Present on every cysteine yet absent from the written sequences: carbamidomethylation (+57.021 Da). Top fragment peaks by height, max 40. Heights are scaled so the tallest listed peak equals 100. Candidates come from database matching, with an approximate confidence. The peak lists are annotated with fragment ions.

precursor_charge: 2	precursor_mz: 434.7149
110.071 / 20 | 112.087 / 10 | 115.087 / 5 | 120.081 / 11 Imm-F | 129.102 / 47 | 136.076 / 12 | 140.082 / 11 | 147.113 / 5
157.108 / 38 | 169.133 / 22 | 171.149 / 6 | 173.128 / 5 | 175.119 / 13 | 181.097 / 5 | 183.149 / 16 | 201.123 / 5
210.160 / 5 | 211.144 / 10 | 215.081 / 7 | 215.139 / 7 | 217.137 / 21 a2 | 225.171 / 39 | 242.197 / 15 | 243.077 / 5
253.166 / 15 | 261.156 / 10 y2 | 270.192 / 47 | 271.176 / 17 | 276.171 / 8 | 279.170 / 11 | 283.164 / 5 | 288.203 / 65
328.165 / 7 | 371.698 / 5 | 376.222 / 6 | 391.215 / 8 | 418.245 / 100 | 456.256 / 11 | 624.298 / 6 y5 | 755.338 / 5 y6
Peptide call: IMESFKN, 0.55
Measured neutral mass: 867.415 Da

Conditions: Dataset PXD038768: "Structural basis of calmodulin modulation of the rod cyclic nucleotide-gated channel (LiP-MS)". Derived from Bos taurus. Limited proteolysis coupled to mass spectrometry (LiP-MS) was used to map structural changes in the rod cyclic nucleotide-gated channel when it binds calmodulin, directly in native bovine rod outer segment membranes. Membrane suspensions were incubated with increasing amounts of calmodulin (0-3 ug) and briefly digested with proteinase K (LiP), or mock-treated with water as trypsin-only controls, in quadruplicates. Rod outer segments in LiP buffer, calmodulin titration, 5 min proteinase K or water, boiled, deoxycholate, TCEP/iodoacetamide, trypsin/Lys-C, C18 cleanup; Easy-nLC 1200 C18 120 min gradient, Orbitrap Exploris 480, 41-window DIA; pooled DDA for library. Sample details: material: rod outer segment membranes. Enzyme: trypsin. Measured on Orbitrap Exploris 480 (HCD).